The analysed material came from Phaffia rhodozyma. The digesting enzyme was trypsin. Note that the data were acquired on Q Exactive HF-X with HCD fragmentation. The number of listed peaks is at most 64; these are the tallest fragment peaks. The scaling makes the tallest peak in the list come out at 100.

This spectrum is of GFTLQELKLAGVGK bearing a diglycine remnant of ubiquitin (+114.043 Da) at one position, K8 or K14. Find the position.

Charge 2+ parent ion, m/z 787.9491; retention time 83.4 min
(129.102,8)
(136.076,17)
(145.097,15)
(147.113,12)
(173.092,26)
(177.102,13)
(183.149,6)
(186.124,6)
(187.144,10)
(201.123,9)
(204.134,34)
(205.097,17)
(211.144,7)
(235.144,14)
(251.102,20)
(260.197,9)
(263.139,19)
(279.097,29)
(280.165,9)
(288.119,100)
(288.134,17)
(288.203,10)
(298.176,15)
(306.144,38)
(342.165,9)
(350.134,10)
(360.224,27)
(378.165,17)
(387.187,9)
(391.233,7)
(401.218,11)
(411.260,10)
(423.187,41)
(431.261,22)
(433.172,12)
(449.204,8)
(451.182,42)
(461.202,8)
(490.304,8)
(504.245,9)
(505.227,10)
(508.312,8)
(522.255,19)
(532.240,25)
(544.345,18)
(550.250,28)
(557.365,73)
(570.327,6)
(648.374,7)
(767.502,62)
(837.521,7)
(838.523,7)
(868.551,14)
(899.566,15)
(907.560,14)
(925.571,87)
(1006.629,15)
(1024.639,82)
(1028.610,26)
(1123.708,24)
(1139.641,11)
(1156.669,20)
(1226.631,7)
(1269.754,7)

With the modification on K8 there is a fit to y2+ at 204.134, y4+ at 360.224 and y5+ at 431.261; with it on K14 there is not. The site is K8, and the peptide is written GFTLQELK[GG]LAGVGK.

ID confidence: secure
Matched peaks: {"y1-H2O+": 129.102, "y1+": 147.113, "a2+": 177.102, "y2-H2O+": 186.124, "y2+": 204.134, "b2+": 205.097, "b3-H2O+": 288.134, "b3+": 306.144, "y4+": 360.224, "b4-H2O+": 401.218, "y5+": 431.261, "y6+": 544.345, "y10-NH3++": 570.327, "y8+": 899.566, "y9+": 1028.610, "y10-NH3+": 1139.641, "y10+": 1156.669, "y11+": 1269.754}